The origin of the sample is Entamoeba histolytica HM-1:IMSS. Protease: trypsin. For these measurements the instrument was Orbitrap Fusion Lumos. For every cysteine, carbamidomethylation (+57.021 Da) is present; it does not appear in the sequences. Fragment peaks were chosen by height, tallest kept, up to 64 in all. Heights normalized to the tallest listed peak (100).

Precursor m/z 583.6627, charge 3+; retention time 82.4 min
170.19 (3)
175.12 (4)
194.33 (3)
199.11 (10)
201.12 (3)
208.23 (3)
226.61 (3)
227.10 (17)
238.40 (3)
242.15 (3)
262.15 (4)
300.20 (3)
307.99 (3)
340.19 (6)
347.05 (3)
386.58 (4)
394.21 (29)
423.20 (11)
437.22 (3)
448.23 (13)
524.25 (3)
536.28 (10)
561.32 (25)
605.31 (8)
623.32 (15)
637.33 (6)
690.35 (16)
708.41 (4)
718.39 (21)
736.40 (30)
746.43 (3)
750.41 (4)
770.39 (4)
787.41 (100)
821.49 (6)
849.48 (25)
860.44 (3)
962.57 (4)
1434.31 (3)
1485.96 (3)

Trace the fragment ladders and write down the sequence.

The precursor m/z of 583.6627 at charge 3+ translates to a neutral mass of 1747.966 Da.

For the y series, read from the C-terminus and start from water plus a proton (19.018):
y1 175.12: +156.10 = R
y2 262.15: +87.03 = S
y3 448.23: +186.08 = W
y4 561.32: +113.09 = L/I
y5 690.35: +129.03 = E
y6 787.41: +97.06 = P
From the last y ion up to MH+: 961.56 = a stretch of undetermined residues

In the b series, reading runs from the N-terminus and begins at a proton (1.007):
b(n) 423.20: +422.19 = a stretch of undetermined residues
b(n) 536.28: +113.08 = L/I
b(n) 623.32: +87.04 = S
b(n) 736.40: +113.08 = L/I
b(n) 849.48: +113.08 = L/I
b(n) 962.57: +113.09 = L/I

Reading, N- to C-terminus: (422.19 Da)LSLLLPELWSR (unresolved stretches are given as masses). I and L are not distinguished.

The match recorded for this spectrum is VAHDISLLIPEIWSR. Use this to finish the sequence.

VAHD weighs 422.191, for the gap of 422.19.
The peptide's calculated mass is 1747.962 Da.

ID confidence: 99%
Fragment assignments:
  787.41 y6
  736.40 b7
  394.21 y6++
  561.32 y4
  849.48 b8
  718.39 b7-H2O
  227.10 int. PE
  690.35 y5
  623.32 b6
  448.23 y3
  423.20 b4
  536.28 b5
  199.11 int. PE-CO
  605.31 b6-H2O
  340.19 int. IPE
  821.49 a8
  175.12 y1
  770.39 y6-NH3
  708.41 a7
  962.57 b9
  262.15 y2
  201.12 int. IS
  437.22 int. AHDI